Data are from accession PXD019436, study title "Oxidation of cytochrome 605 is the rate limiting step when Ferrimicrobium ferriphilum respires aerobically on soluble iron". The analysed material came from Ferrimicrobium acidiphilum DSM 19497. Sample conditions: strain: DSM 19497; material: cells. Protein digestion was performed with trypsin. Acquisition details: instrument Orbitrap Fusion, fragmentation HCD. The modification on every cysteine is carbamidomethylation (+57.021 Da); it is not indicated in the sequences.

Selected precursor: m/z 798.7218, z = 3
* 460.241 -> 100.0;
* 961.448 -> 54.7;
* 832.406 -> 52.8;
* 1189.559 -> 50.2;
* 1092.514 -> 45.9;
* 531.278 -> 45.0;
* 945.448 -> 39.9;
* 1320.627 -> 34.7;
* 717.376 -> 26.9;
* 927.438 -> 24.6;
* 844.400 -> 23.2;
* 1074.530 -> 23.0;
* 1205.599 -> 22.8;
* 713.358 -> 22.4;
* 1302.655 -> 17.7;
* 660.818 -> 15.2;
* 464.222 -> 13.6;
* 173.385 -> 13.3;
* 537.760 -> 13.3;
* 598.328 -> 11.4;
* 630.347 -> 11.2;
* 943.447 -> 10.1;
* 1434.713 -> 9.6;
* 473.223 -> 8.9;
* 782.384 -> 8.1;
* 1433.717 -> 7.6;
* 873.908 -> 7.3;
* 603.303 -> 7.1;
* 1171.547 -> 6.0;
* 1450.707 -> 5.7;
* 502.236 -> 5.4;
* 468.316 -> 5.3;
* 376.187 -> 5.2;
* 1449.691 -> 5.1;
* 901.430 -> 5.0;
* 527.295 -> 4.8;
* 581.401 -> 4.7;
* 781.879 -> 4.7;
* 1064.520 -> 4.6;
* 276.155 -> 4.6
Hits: {"ARDIAADMTFLDLEDSVAPSEK": 0.99}
Molecular formula: C102H164N26O38S | Explained intensity: 91% | Backbone bonds with an ion: 15 of 21 | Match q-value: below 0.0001 | Protein match: Malyl-CoA lyase (mcl1, A0A0D8FWP4) | Species: Ferrimicrobium acidiphilum | Neutral mass: 2393.144 Da | Residues the ladder does not order: A1-A5, P19-S20, E21-K22
Assigned peaks:
* 460.241 -> 100.0 [y4];
* 961.448 -> 54.7 [y9];
* 832.406 -> 52.8 [y8];
* 1189.559 -> 50.2 [y11];
* 1092.514 -> 45.9 [b10];
* 531.278 -> 45.0 [y5];
* 945.448 -> 39.9 [b9];
* 1320.627 -> 34.7 [b12];
* 717.376 -> 26.9 [y7];
* 927.438 -> 24.6 [b9-H2O];
* 844.400 -> 23.2 [b8];
* 1074.530 -> 23.0 [y10];
* 1205.599 -> 22.8 [b11];
* 713.358 -> 22.4 [b7];
* 1302.655 -> 17.7 [y12];
* 660.818 -> 15.2 [b12++];
* 464.222 -> 13.6 [b9-H2O++];
* 173.385 -> 13.3 [n/a];
* 537.760 -> 13.3 [n/a];
* 598.328 -> 11.4 [b6];
* 630.347 -> 11.2 [y6];
* 943.447 -> 10.1 [n/a];
* 1434.713 -> 9.6 [b13 isotope];
* 473.223 -> 8.9 [b9++];
* 782.384 -> 8.1 [b14++ isotope];
* 1433.717 -> 7.6 [b13];
* 873.908 -> 7.3 [b16-H2O++];
* 603.303 -> 7.1 [b11++];
* 1171.547 -> 6.0 [y11-H2O];
* 1450.707 -> 5.7 [n/a];
* 502.236 -> 5.4 [n/a];
* 468.316 -> 5.3 [n/a];
* 376.187 -> 5.2 [int. FLD];
* 1449.691 -> 5.1 [n/a];
* 901.430 -> 5.0 [n/a];
* 527.295 -> 4.8 [b5];
* 581.401 -> 4.7 [n/a];
* 781.879 -> 4.7 [b14++];
* 1064.520 -> 4.6 [a10];
* 276.155 -> 4.6 [y2]